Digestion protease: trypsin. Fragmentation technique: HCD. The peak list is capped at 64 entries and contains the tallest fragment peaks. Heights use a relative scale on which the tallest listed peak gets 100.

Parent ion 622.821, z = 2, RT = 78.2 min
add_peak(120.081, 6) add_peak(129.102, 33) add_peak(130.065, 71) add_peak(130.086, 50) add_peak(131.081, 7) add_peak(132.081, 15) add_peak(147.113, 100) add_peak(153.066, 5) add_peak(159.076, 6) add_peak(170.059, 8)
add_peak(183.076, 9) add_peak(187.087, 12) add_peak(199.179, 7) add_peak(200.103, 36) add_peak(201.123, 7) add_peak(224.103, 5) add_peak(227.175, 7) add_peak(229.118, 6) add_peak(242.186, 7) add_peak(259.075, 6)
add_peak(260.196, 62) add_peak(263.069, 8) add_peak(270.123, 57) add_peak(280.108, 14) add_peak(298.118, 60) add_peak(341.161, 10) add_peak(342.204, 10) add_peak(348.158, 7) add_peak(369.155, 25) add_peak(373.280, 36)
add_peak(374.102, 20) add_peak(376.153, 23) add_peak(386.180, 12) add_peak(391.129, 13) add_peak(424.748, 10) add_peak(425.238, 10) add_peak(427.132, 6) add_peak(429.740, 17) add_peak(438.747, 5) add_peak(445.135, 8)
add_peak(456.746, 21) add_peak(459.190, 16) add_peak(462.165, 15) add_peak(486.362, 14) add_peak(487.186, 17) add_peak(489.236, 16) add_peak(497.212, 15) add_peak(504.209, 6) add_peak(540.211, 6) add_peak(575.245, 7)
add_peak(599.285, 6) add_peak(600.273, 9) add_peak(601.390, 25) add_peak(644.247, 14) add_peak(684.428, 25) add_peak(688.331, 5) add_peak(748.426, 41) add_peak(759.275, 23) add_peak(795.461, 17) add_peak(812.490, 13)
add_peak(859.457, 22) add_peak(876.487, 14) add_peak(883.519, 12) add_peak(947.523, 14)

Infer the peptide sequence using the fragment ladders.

Precursor neutral mass is 1243.627 Da (m/z 622.821, charge state 2+).

The y series goes from the C-terminus, and its starting value is water plus a proton (19.018):
y1 147.113: +128.095 = K
y2 260.196: +113.083 = L/I
y3 373.280: +113.084 = L/I
y4 486.362: +113.082 = L/I
y5 601.390: +115.028 = D
y6 748.426: +147.036 = M(+15.99)
y7 876.487: +128.061 = Q
y8 947.523: +71.036 = A
Spacing between the final y ion and MH+: 297.11 = a stretch of undetermined residues

b series, read from the N-terminus, beginning at a proton (1.007):
b 298.118: +297.111 = a stretch of undetermined residues
b 369.155: +71.037 = A
b 497.212: +128.057 = Q
b 644.247: +147.035 = M(+15.99)
b 759.275: +115.028 = D

Together the steps give <gap 297.111>AQM[Oxidation]DLLLK, with each open stretch written as its mass. I and L are not distinguished.

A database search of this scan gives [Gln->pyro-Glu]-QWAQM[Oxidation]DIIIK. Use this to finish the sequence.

297.111 = [Gln->pyro-Glu]-QW (calculated 297.111)
Whole peptide: calculated 1243.627 Da, measured 1243.627.

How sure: 99%
Peak assignments: 147.113 is y1 | 260.196 is y2 | 298.118 is b2 | 270.123 is a2 | 130.086 is y1-NH3 | 748.426 is y6 | 200.103 is internal-AQ | 373.280 is y3 | 129.102 is y1-H2O | 684.428 is y6-CH4SO | 601.390 is y5 | 369.155 is b3 | 759.275 is b6 | 376.153 is internal-M[Oxidation]DI | 859.457 is y7-NH3 | 429.740 is y7-H2O^2 | 489.236 is internal-M[Oxidation]DII | 462.165 is internal-AQM[Oxidation]D | 497.212 is b4 | 486.362 is y4 | 876.487 is y7 | 280.108 is b2-H2O | 947.523 is y8 | 644.247 is b5 | 391.129 is internal-QM[Oxidation]D | 812.490 is y7-CH4SO | 386.180 is internal-WAQ | 883.519 is y8-CH4SO | 342.204 is internal-DII | 341.161 is a3 | 263.069 is internal-M[Oxidation]D | 199.179 is internal-II-CO | 227.175 is internal-II | 201.123 is internal-DI-CO | 242.186 is y2-H2O | 504.209 is internal-QM[Oxidation]DI | 229.118 is internal-DI | 438.747 is y7^2